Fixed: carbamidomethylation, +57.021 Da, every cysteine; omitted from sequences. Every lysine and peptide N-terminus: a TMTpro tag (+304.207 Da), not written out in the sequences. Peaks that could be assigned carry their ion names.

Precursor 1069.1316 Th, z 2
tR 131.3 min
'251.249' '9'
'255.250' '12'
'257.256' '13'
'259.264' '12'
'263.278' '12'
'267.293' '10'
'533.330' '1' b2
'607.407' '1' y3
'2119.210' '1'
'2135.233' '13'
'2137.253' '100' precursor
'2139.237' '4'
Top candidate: VEPVGLMTGSGVVGVK
Conf.: low
Next best: -

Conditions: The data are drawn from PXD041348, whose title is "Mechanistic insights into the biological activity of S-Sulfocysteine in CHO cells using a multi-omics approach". In terms of species, the sample is from Cricetulus griseus. Enzyme used for proteolysis: trypsin. Mass spectrometer used: timsTOF Pro.